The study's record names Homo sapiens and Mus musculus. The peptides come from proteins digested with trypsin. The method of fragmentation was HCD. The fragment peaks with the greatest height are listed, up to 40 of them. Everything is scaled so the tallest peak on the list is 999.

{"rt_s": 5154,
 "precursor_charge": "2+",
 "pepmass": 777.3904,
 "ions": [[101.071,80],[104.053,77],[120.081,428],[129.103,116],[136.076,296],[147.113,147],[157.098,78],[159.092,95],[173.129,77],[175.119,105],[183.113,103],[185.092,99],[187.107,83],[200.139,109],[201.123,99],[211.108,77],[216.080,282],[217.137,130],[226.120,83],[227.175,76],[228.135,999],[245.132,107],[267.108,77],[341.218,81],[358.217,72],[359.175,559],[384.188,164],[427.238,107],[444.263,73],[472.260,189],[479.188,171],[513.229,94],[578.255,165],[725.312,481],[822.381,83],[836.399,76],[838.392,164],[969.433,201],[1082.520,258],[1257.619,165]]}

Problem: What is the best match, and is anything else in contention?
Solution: LNMIIMLPDEHVE
Assignment confidence: 99%

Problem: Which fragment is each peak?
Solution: 104.053 is imm M, 200.139 is a2, 211.108 is b2-NH3, 217.137 is internal MI-CO, 227.175 is internal II, 228.135 is b2, 245.132 is internal MI, 267.108 is internal EH, 358.217 is internal MII, 359.175 is b3, 384.188 is y3, 444.263 is a4, 472.260 is b4, 479.188 is internal PDEH, 513.229 is y4, 578.255 is internal PDEHV, 725.312 is y6, 838.392 is y7, 969.433 is y8, 1082.520 is y9

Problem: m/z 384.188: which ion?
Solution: Assignment for m/z 384.188: y3, i.e. the last 3 residues (HVE), charge 1+.

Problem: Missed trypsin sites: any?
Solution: Zero.

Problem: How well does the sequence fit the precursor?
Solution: The theoretical m/z is 777.3887, which gives an error of +2.1 ppm.